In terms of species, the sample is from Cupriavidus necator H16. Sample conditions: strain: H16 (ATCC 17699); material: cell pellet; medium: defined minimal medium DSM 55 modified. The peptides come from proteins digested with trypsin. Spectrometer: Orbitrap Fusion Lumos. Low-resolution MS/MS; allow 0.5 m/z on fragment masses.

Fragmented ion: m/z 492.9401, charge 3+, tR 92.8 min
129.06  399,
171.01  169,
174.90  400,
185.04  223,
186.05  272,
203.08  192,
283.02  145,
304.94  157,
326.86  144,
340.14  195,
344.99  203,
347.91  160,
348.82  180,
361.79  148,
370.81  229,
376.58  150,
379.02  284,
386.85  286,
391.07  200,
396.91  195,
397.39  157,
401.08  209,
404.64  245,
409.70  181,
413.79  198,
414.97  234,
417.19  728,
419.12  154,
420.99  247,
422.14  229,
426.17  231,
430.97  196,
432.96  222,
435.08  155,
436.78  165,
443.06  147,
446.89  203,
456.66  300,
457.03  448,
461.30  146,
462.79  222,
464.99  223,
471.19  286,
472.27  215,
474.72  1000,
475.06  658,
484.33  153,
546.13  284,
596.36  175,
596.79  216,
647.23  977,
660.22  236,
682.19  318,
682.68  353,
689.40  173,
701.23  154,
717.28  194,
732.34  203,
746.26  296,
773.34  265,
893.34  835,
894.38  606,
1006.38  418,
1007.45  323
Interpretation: IGDGKIFVTEIER (confidence 0.99)
Monoisotopic mass: 1475.7984 Da
Precursor error: +0.1 ppm
Explained intensity: 33%
Stretches of unproven order: G4-K5, I11-E12
What each peak is: b2 at 171.01, y1 at 174.90, y3 at 417.19, b5 at 471.19, y4 at 546.13, y10(2+) at 596.36, y5 at 647.23, y12(2+) at 682.68, y6 at 746.26, y7 at 893.34, y7 13C at 894.38, y8 at 1006.38, y8 13C at 1007.45